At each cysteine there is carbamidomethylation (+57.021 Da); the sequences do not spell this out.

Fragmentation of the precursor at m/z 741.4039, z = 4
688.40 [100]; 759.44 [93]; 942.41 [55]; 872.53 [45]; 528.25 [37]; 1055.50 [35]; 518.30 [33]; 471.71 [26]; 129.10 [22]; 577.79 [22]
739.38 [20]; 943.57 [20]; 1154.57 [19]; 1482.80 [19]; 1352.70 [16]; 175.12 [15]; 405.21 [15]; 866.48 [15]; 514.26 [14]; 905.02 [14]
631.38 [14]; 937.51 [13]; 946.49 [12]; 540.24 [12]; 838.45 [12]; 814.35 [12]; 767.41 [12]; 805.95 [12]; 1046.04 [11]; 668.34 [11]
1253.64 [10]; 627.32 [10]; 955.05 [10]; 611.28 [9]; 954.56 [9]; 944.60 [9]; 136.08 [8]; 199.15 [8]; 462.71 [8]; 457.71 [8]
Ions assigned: y1 175.12 | internal VV 199.15 | y3 405.21 | b9-H2O++ 462.71 | b9++ 471.71 | y4 518.30 | b10++ 528.25 | internal PGEQQ 540.24 | b11++ 577.79 | b12++ 627.32 | y5 631.38 | b13-NH3++ 668.34 | y6 688.40 | y7 759.44 | y15++ 805.95 | b7 814.35 | y8 872.53 | y17++ 905.02 | b9 942.41 | y9 943.57 | b18++ 946.49 | y18++ 954.56 | b20++ 1046.04 | b10 1055.50 | b11 1154.57 | b12 1253.64 | b13 1352.70 | y14 1482.80
Peptide call: SM(ox)TQHNVGALVVVKPGEQQALAGIITER
Estimated confidence: firm
Modified residues: oxidation on M2
Share of listed intensity explained: 82%
Backbone bonds with an ion: 16 of 27
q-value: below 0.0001
Neutral mass: 2961.586 Da
Residues whose order the peaks leave open: S1-V7, G8-A9, P15-Q18, T26-E27

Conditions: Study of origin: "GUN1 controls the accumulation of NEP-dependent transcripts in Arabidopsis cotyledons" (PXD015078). Sample source (organism): Arabidopsis thaliana. Recorded for this sample: strain: Col-0; genotype: wild type; material: seedlings (cotyledons); treatment: lincomycin; time: 6 days after sowing; extract: soluble protein fraction. Proteins were proteolysed with trypsin. What were the spectra measured on? Q Exactive.